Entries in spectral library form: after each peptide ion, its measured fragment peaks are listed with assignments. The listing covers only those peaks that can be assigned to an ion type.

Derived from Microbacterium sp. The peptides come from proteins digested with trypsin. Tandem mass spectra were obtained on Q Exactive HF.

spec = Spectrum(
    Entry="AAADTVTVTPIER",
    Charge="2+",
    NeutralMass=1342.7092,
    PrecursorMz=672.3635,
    mz=[115.087,143.081,175.119,258.109,430.193,514.297,615.346,714.414,815.460,914.531,1015.572],
    i=[132,525,277,96,92,242,277,267,999,283,117],
    ann=["a2","b2","y1","AAD internal","b5","y4","y5","y6","y7","y8","y9"]
)
Reliability: firm

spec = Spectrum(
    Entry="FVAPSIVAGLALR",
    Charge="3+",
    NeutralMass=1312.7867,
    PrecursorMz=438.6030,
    mz=[120.081,143.118,158.093,167.082,171.113,175.120,185.092,219.149,242.152,247.145,359.240,529.346,597.340,600.382,615.349,699.451],
    i=[633,411,129,175,127,659,176,445,174,396,520,940,108,999,136,376],
    ann=["imm F","VA-28 internal","y1-17","PS-18 internal","VA internal","y1","PS internal","a2","AGL internal","b2","y3","y5","b6-18","y6","b6","y7"]
)
Reliability: firm

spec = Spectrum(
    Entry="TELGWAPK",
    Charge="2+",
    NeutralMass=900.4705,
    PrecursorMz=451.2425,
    mz=[70.066,74.061,84.045,84.082,86.097,101.107,102.055,129.102,130.086,147.113,159.092,203.103,213.087,226.155,231.097,244.108,244.166,315.146,315.202,357.191,428.229,501.284,558.304,671.388,800.435],
    i=[82,251,129,69,320,16,144,123,22,127,129,999,47,139,629,71,822,16,204,60,68,41,243,368,18],
    ann=["imm P","a1","imm E-18","imm K-17","imm L/I","imm K","imm E","y1-18","y1-17","y1","imm W","a2","b2-18","y2-18","b2","GW internal","y2","GWA internal","y3","LGW internal","LGWA internal","y4","y5","y6","y7"]
)
Reliability: firm